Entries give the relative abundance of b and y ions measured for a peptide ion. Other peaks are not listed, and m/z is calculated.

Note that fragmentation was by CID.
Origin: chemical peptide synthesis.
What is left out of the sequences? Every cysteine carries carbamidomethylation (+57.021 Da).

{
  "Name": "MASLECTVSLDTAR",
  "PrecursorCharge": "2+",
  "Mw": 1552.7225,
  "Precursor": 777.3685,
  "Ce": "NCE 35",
  "mz": [1422.689, 1379.618, 1351.652, 1308.581, 1264.620, 1207.533, 1151.536, 1092.506, 1022.494, 979.422, 892.390, 862.463, 793.322, 761.415, 711.848, 692.274, 676.330, 662.347, 632.814, 576.272, 575.315, 532.244, 511.750, 462.231, 403.201, 347.204, 290.117, 246.156],
  "rel_int": [4, 12, 64, 29, 67, 91, 372, 51, 584, 58, 200, 284, 44, 272, 42, 52, 177, 1000, 39, 83, 251, 101, 27, 383, 35, 131, 31, 13],
  "ann": ["y13", "b13", "y12", "b12", "y11", "b11", "y10", "b10", "y9", "b9", "b8", "y8", "b7", "y7", "y13²⁺", "b6", "y12²⁺", "y6", "y11²⁺", "y10²⁺", "y5", "b5", "y9²⁺", "y4", "b4", "y3", "b3", "y2"]
}

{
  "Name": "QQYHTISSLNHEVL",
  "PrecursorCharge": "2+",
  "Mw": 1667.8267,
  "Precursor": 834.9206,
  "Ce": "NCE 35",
  "mz": [1438.671, 1412.717, 1309.628, 1249.654, 1172.569, 1112.595, 1058.526, 1011.547, 945.442, 898.463, 858.410, 811.431, 771.378, 770.891, 769.373, 724.399, 719.839, 706.862, 658.294, 655.318, 625.330, 611.315, 557.247, 506.277, 497.272, 473.225, 420.188, 406.219, 360.213, 257.124],
  "rel_int": [3, 65, 17, 84, 33, 148, 49, 117, 26, 263, 36, 164, 142, 142, 1000, 45, 267, 42, 35, 60, 38, 92, 27, 12, 71, 3, 20, 6, 12, 6],
  "ann": ["b12", "y12", "b11", "y11", "b10", "y10", "b9", "y9", "b8", "y8", "b7", "y7", "b6", "y13²⁺", "b13²⁺", "y6", "b12²⁺", "y12²⁺", "b5", "b11²⁺", "y11²⁺", "y5", "b4", "y9²⁺", "y4", "b8²⁺", "b3", "y7²⁺", "y3", "b2"]
}

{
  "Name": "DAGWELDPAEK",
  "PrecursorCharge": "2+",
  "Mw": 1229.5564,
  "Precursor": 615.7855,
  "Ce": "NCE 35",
  "mz": [1115.537, 1084.458, 1044.500, 987.478, 955.416, 884.378, 801.399, 787.326, 672.356, 672.299, 559.272, 559.215, 558.272, 522.753, 494.243, 444.245, 430.172, 401.203, 347.193, 280.140, 276.155, 244.093, 187.071],
  "rel_int": [1, 97, 112, 78, 35, 14, 1000, 328, 833, 833, 900, 900, 83, 178, 137, 316, 333, 17, 17, 8, 18, 108, 32],
  "ann": ["y10", "b10", "y9", "y8", "b9", "b8", "y7", "b7", "y6", "b6", "y5", "b5", "y10²⁺", "y9²⁺", "y8²⁺", "y4", "b4", "y7²⁺", "y3", "y5²⁺", "y2", "b3", "b2"]
}